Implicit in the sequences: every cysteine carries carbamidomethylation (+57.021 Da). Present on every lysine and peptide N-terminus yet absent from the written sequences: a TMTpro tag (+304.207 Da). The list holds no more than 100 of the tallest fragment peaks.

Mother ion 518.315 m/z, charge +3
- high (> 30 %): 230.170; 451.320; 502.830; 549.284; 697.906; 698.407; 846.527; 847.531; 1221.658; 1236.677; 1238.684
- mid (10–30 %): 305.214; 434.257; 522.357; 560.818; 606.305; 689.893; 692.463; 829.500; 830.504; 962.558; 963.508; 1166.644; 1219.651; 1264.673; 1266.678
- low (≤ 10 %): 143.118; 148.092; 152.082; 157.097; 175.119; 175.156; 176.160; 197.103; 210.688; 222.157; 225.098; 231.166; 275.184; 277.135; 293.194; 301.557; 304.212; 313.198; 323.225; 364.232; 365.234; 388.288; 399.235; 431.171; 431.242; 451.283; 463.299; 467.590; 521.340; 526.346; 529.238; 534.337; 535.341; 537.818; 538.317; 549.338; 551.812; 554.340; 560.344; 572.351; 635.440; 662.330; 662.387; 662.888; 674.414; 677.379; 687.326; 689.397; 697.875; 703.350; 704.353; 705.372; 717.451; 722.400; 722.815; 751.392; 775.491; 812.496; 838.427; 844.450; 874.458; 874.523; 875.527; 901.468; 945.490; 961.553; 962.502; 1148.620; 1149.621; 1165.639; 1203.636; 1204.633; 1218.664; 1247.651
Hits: {"EDGVRGLAK": 0.99}
Chemical formula: C55[13C]14H119N15[15N]4O20; Explained intensity: 24%; Bonds covered: 8 of 8; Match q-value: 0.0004; Stretches of unproven order: none
Interpreted peaks: {"y7++": 502.830, "b2": 549.284, "y1": 451.320, "y2": 522.357, "b3": 606.305, "tag ion": 305.214, "b1": 434.257, "y4": 692.463, "b4": 705.372, "internal GVR": 313.198, "a4": 677.379, "b6-NH3": 901.468, "y8++": 560.344, "y3": 635.440, "b5++": 431.242, "b5-NH3": 844.450, "b8++": 551.812}

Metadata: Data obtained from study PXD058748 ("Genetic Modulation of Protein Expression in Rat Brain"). The biological material was derived from Rattus norvegicus. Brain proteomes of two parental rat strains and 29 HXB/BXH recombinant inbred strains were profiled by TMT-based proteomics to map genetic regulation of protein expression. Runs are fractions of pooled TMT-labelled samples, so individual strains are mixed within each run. Experimental condition: material: whole brain. Digestion enzyme: trypsin. Mass spectrometer: Orbitrap Fusion. Fragmentation method: HCD.